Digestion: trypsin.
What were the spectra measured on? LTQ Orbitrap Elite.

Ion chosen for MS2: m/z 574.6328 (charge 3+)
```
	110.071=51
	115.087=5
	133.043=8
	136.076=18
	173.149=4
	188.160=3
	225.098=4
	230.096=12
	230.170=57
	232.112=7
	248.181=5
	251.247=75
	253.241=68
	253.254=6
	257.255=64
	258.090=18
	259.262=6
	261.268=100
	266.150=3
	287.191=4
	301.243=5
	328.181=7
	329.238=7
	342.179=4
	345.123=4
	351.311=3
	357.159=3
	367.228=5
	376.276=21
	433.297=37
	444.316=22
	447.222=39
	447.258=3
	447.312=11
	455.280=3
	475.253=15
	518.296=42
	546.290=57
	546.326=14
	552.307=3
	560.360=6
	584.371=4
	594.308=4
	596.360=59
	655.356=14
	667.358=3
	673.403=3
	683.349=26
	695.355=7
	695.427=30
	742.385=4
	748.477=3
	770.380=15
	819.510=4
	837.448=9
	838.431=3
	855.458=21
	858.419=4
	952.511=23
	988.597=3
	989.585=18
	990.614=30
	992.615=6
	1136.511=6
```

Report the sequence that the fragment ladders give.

The precursor m/z of 574.6328 at charge 3+ translates to a neutral mass of 1720.877 Da.

y series, C-terminal residue first, counted from water plus a proton (19.018):
y1 376.276: +357.258 = K(+229.16)
y2 433.297: +57.021 = G
y3 596.360: +163.063 = Y
y4 695.427: +99.067 = V
y5 855.458: +160.031 = C(+57.02)
y6 952.511: +97.053 = P
MH+ - last y ion: 769.37 = a gap, not read here

Stepping through the b ions from the N-terminus, beginning from a proton (1.007):
b1 287.191: +286.184 = G with the terminal +229.16
b2 447.222: +160.031 = C(+57.02)
b3 546.290: +99.068 = V
b4 683.349: +137.059 = H
b5 770.380: +87.031 = S

Sequence matched: (tmt)-GC(cam)VHSPC(cam)VYGK(tmt) (theoretical mass 1720.879 Da).

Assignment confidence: almost certain, 99%
Assigned peaks:
376.276: y1
433.297: y2
596.360: y3
695.427: y4
855.458: y5
952.511: y6
287.191: b1
447.222: b2
546.290: b3
683.349: b4
342.179: b4++
770.380: b5
838.431: y5-NH3
518.296: a3
655.356: a4
742.385: a5
345.123: SPC(cam) internal
357.159: PC(cam)V internal
110.071: imm(H)
133.043: imm(C(cam))
136.076: imm(Y)
230.170: intact tag
Another precursor seems to contribute: (tmt)-YNSTYYDHAK(tmt) (3+), giving y2 447.312, y3 584.371, b3 594.308, b4 695.355, b5 858.419, b7 1136.511